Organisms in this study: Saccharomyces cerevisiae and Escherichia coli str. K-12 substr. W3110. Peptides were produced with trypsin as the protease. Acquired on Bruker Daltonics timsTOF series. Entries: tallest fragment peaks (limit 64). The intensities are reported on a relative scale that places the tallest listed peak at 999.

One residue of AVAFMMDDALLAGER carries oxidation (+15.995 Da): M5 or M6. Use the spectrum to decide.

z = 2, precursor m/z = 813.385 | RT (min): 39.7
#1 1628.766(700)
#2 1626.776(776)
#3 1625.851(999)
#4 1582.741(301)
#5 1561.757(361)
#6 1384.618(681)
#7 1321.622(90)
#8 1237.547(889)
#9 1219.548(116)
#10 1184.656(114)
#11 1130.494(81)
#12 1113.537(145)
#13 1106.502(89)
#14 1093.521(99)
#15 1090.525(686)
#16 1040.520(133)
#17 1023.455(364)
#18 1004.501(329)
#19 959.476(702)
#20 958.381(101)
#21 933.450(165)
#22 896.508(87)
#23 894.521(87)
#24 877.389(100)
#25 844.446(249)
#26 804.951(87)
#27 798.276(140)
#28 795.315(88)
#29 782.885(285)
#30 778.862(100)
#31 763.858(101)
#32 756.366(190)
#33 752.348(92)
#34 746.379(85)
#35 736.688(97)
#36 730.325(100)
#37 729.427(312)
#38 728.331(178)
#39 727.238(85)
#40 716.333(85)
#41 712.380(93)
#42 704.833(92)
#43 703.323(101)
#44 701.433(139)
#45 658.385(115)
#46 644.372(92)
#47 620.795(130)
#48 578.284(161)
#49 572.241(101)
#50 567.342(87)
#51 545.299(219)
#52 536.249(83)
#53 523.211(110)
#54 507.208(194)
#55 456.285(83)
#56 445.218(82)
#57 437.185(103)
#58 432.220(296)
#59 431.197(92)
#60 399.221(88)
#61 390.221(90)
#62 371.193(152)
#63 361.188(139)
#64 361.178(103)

Ion(s) b5 at 536.249 and y10 at 1090.525: match for M5, no match for M6. Modification site M5, peptide AVAFM[Oxidation]MDDALLAGER.

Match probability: 0.90
Runners-up: AVAFMM[Oxidation]DDALLAGER, 0.10
Labelled peaks, assuming the first:
1237.55,y11
959.48,y9
1090.53,y10
1384.62,y12
729.43,y7
432.22,y4
844.45,y8
545.30,y5
728.33,y13++
371.19,internal LAGE
1219.55,y11-H2O
658.39,y6
361.18,y3
536.25,b5